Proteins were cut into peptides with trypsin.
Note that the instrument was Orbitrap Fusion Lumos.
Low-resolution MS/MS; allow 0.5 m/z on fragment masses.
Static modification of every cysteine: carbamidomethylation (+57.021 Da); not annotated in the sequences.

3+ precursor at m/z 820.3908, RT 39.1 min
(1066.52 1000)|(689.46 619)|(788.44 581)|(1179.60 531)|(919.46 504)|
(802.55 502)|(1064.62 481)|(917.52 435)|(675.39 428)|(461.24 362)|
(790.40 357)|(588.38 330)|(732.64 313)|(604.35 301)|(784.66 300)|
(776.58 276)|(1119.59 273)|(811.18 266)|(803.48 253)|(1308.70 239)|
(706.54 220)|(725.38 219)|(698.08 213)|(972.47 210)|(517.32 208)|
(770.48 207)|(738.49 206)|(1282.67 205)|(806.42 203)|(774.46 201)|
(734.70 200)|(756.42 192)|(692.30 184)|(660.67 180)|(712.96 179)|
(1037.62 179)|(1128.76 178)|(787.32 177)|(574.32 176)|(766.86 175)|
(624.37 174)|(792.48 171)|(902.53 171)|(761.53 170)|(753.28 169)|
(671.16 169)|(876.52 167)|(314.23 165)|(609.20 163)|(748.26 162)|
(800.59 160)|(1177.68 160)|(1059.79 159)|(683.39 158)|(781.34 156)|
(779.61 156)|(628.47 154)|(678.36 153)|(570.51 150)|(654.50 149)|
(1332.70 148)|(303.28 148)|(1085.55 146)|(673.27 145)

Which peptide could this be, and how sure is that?
TSETGDTIAAGDYLFEVTAVDGAR (0.99)

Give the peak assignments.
[(303.28, "y3"), (517.32, "y5"), (588.38, "y6"), (689.46, "y7"), (788.44, "y8"), (917.52, "y9"), (1064.62, "y10"), (1177.68, "y11"), (671.16, "y12^2"), (792.48, "y15^2"), (1179.60, "y23^2"), (692.30, "b7"), (876.52, "b9"), (1119.59, "b12"), (1282.67, "b13"), (770.48, "y8-18"), (787.32, "b8-18"), (919.46, "a10")]

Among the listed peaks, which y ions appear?
y3, y5, y6, y7, y8, y9, y10, y11, y12, y15 and y23.

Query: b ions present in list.
b7, b9, b12 and b13.